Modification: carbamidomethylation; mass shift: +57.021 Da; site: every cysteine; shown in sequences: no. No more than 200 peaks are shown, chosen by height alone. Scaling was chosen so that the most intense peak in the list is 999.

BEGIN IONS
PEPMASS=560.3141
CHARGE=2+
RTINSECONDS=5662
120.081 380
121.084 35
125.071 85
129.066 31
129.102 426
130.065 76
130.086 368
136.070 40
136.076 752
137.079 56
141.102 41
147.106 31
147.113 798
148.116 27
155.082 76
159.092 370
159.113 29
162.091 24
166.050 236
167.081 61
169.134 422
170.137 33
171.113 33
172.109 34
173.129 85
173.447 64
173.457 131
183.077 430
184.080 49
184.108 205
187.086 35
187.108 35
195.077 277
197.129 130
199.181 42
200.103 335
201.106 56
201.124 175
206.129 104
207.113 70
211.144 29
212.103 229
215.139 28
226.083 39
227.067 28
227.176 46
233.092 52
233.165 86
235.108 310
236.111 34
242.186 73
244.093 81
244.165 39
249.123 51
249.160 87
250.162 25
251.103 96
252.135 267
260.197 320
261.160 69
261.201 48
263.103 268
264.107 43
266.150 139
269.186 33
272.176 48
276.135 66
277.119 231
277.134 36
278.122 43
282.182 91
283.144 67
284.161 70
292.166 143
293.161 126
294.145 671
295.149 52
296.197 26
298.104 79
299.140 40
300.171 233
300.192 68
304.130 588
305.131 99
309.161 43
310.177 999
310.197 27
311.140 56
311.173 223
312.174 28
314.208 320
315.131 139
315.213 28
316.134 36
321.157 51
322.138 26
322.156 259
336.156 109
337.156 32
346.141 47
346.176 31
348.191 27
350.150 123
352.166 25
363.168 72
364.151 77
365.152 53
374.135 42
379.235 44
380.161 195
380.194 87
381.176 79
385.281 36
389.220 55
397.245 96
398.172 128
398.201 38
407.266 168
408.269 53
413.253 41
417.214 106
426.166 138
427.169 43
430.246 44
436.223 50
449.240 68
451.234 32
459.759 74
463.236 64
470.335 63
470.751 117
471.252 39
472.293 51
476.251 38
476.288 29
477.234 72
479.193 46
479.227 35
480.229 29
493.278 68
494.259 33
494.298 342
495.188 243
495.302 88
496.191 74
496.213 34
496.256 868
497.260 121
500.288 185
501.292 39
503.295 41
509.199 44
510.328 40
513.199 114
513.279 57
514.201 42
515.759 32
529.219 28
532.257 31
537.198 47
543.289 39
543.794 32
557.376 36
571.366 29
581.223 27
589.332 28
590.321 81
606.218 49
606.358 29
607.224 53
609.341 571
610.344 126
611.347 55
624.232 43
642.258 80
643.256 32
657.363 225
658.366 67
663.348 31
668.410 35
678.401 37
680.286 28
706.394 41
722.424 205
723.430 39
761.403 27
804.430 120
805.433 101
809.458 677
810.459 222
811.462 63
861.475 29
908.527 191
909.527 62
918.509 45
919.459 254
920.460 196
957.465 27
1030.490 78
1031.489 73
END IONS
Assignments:
* 147.113 = y1 +K
* 310.177 = y2 +Y
* 496.256 = y3 +W
* 609.341 = y4 +I
* 722.424 = y5 +L
* 809.458 = y6 +S
* 908.527 = y7 +V
* 503.295 = y8++ +P
* 212.103 = b2 +NP
* 311.173 = b3 +V
* 398.201 = b4 +S
* 129.102 = y1-H2O
* 130.086 = y1-NH3
* 292.166 = y2-H2O
* 479.227 = y3-NH3
* 195.077 = b2-NH3
* 293.161 = b3-H2O
* 294.145 = b3-NH3
* 380.194 = b4-H2O
* 381.176 = b4-NH3
* 493.278 = b5-H2O
* 494.259 = b5-NH3
* 606.358 = b6-H2O
* 184.108 = a2
* 159.113 = internal VS-CO
* 169.134 = internal PV-CO
* 173.129 = internal SL-CO
* 187.108 = internal VS
* 197.129 = internal PV
* 199.181 = internal LI-CO
* 201.124 = internal SL
* 227.176 = internal LI
* 266.150 = internal PVS-H2O
* 272.176 = internal IW-CO
* 282.182 = internal VSL-H2O
* 284.161 = internal PVS
* 296.197 = internal SLI-H2O
* 300.171 = internal IW
* 300.192 = internal VSL
* 314.208 = internal SLI
* 322.156 = internal WY-CO
* 350.150 = internal WY
* 397.245 = internal PVSL
* 413.253 = internal LIW
* 463.236 = internal IWY
* 500.288 = internal SLIW
* 510.328 = internal PVSLI
* 136.076 = imm(Y)
* 159.092 = imm(W)
* 137.079 = imm(Y) 13C
* 148.116 = y1 13C
* 170.137 = internal PV-CO 13C
* 295.149 = b3-NH3 13C
* 312.174 = b3 13C
* 315.213 = internal SLI 13C
* 497.260 = y3 13C
* 501.292 = internal SLIW 13C
* 610.344 = y4 13C
* 611.347 = y4 13C2
* 723.430 = y5 13C
* 810.459 = y6 13C
* 811.462 = y6 13C2
* 909.527 = y7 13C
Suggested sequence: NPVSLIWYK, very high
Modified residues: none
Chemical formula: C55H82N12O13
Precursor error: +1.1 ppm
Explained intensity: 51%
Backbone bonds with an ion: 8 of 8
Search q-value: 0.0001
Protein match: Glutamate--tRNA ligase (gltX, Q8RDZ8)
Taxon: Fusobacterium nucleatum
Neutral mass: 1118.614 Da
Residues the ladder does not order: none
Probably mixed in: AQDFYSFLK/2 at m/z 559.78, with b2 200.103, y2 260.197, b3 315.131, y3 407.266, y4 494.298, y5 657.363, y6 804.430, y7 919.459

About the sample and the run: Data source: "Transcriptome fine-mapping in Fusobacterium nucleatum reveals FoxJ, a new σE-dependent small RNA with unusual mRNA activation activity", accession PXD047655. Organism of origin: Fusobacterium nucleatum subsp. nucleatum ATCC 23726. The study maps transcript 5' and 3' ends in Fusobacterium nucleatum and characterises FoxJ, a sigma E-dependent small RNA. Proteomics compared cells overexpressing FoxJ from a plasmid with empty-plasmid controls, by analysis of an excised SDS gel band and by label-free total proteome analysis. The sample: strain: ATCC 23726; material: cells; genome: NZ_CP028109.1. Protein cleavage by trypsin. Acquisition: HCD on Orbitrap Fusion.